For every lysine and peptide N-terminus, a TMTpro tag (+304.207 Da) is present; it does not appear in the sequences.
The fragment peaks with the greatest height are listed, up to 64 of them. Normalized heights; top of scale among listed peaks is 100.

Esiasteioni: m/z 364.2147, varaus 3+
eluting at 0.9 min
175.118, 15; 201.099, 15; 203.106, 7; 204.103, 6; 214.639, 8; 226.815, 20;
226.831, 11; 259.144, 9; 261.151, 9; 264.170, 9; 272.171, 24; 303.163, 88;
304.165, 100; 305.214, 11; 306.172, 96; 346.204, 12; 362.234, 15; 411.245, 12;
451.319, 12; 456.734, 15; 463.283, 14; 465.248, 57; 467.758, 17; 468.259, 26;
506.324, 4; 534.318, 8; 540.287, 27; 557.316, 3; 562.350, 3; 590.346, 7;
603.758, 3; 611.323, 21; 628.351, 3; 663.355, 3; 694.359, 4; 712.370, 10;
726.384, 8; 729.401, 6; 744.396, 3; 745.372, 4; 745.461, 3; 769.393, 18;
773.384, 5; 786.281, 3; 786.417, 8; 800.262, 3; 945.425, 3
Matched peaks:
y1 +R: 175.12
y2 +P: 272.17
y3(2+) +R: 214.64
y4 +E: 557.32
y5 +A: 628.35
y6 +T: 729.40
b1 +G: 362.23
b2 +T: 463.28
b3 +A: 534.32
b4 +E: 663.36
y3-NH3: 411.25
y4-NH3: 540.29
y5-NH3: 611.32
y6-NH3: 712.37
a3: 506.32
whole tag: 305.21
Peptide candidates: {"GTAERPR": "firm"}
PTMs: only the fixed ones | Theoretical neutral mass: 1089.6215 Da | Mass error: +0.7 ppm | Matched intensity: 24% | Bond coverage: 6 of 6 | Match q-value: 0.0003 | Protein: Large ribosomal subunit protein uL18 (rplR, Q6MJ28) | Location: 29-35 | Order not shown by the fragments: none

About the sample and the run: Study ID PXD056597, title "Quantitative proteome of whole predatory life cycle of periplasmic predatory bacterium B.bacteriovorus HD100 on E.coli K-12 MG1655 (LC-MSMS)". This sample is of Bdellovibrio bacteriovorus HD100 origin. Sample conditions: strain: HD100 and K-12 MG1655; material: cell pellet; genotype: wild type; medium: Ca/HEPES buffer. The sample was digested using trypsin. Acquisition was done on Orbitrap Fusion Lumos.